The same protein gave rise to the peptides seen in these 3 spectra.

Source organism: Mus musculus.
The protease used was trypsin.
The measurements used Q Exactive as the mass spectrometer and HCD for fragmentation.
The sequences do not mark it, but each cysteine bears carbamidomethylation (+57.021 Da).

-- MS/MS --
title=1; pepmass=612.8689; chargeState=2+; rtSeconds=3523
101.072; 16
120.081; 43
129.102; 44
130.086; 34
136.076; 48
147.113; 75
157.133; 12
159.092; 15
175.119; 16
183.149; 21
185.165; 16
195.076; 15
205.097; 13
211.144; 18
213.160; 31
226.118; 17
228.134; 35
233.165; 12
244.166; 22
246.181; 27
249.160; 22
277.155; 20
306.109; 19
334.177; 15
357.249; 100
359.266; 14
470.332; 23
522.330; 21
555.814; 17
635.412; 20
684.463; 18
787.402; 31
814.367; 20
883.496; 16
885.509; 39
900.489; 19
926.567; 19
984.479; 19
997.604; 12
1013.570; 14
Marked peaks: 147.113 y1, 357.249 y3, 470.332 y4, 684.463 y6, 926.567 y8, 997.604 y9, 228.134 b3, 129.102 y1-H2O, 130.086 y1-NH3, 101.072 imm Q
Match: GGLANQTLLPLK (99%)

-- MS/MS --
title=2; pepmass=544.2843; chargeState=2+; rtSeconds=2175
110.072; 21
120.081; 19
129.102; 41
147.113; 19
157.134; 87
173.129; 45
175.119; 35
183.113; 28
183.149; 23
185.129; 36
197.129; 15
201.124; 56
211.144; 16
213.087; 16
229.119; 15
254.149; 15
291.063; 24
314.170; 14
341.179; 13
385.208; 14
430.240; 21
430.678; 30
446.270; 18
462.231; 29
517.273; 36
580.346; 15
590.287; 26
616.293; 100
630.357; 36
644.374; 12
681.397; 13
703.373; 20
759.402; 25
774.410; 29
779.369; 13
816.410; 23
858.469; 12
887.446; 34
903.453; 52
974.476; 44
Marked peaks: 147.113 y1, 616.293 y5, 816.410 y7, 887.446 y8, 974.476 y9, 201.124 b2, 129.102 y1-H2O, 183.113 b2-H2O, 254.149 b3-H2O, 341.179 b4-H2O, 173.129 a2
Match: ISASLPNEEK (99%)

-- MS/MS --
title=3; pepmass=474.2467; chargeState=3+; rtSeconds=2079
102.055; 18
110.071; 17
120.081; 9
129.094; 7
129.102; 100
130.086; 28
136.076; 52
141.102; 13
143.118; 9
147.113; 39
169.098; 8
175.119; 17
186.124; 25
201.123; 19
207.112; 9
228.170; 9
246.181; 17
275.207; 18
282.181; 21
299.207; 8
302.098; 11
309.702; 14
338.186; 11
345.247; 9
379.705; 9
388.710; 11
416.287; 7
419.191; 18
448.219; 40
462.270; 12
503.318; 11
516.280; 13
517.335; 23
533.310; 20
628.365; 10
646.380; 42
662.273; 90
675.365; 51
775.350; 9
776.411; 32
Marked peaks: 147.113 y1, 246.181 y2, 345.247 y3, 416.287 y4, 517.335 y5, 646.380 y6, 662.273 b6, 775.350 b7, 129.102 y1-H2O, 130.086 y1-NH3, 228.170 y2-H2O, 628.365 y6-H2O, 102.055 imm E
Match: TRDSSDIETAVVK (99%)

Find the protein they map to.
Histone-lysine N-methyltransferase, H3 lysine-36 specific (Nsd1, O88491).